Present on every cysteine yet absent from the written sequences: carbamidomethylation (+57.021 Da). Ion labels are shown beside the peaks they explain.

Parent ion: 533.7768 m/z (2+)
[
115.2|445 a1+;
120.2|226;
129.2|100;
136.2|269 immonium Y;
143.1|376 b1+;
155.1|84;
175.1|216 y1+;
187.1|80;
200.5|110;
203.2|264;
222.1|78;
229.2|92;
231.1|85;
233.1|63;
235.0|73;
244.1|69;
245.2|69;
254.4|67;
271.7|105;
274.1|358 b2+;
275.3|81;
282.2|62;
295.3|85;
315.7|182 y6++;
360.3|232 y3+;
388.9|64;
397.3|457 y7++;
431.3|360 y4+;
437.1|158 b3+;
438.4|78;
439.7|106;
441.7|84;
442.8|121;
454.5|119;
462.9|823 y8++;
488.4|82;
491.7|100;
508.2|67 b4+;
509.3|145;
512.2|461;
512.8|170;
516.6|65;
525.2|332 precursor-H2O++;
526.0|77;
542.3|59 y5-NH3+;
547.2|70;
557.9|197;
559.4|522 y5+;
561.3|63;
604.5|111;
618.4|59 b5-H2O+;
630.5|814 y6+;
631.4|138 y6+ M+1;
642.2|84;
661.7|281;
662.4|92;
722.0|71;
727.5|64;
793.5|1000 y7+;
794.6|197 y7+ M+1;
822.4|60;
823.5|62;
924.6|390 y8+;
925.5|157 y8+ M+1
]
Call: (+43.01)-VMYAQAGKR
Probability correct: 0.90
Other possibilities: none
Modifications: carbamylation on the N-terminus; Backbone bonds with an ion: 7 of 8; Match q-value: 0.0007; Taxon: Methylorubrum extorquens

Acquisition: The sample analysed here came from Methylorubrum extorquens PA1. Sample details: strain: PA1; material: bacterial cells. The proteins were cleaved with trypsin. Mass spectrometer Orbitrap Fusion, fragmentation HCD. Low-resolution MS/MS; allow 0.5 m/z on fragment masses.